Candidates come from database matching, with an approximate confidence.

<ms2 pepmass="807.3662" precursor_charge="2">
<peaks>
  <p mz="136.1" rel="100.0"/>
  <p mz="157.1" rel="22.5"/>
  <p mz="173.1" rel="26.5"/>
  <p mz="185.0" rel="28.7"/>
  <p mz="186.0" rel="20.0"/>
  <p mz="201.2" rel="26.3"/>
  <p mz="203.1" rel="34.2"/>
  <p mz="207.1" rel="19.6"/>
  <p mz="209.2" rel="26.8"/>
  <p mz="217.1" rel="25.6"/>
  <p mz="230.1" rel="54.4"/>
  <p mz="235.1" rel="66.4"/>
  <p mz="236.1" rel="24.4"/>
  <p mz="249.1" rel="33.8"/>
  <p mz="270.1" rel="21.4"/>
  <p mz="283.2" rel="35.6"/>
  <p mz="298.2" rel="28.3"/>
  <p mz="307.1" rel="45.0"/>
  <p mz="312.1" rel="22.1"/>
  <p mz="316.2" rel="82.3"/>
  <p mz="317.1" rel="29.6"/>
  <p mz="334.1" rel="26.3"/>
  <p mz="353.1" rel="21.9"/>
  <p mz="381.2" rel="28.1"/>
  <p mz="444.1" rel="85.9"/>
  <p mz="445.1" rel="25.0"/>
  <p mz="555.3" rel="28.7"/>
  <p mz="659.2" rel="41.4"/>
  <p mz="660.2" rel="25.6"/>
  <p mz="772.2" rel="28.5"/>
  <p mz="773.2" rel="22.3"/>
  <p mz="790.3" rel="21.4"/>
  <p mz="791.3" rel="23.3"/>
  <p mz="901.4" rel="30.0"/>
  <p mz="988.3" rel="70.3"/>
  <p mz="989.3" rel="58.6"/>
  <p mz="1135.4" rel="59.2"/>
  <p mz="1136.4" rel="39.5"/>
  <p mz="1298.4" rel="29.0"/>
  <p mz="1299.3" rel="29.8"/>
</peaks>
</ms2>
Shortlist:
1) SDIYFSEISQHC[Carbamidomethyl]K (99%)
Mods: carbamidomethylation on C12; Precursor error: -0.8 ppm; Bond coverage: 9 of 12; Measured neutral mass: 1612.718 Da
Annotation:
- 307.1: y2
- 444.1: y3
- 659.2: y5
- 772.2: y6
- 901.4: y7
- 988.3: y8
- 1135.4: y9
- 1298.4: y10
- 203.1: b2
- 316.2: b3
- 185.0: b2-H2O
- 298.2: b3-H2O
- 136.1: Y immonium
- 445.1: y3 iso1
- 1136.4: y9 iso1

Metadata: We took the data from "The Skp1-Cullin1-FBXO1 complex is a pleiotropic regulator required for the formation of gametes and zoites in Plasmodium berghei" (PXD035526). Source species: Plasmodium berghei anka. The study examines the role of the SKP1/Cullin1/FBXO1 E3 ubiquitin ligase complex across Plasmodium berghei development. These runs are anti-HA co-immunoprecipitations of HA-tagged complex components (for example RBX1, SKP1, FBXO1, FBXL2, CDPK1) from purified gametocytes or ookinetes, compared with untagged wild-type controls, to identify interacting proteins. Experimental condition: strain: ANKA; extract: anti-HA co-immunoprecipitation. Fragment tolerance: 0.5 m/z.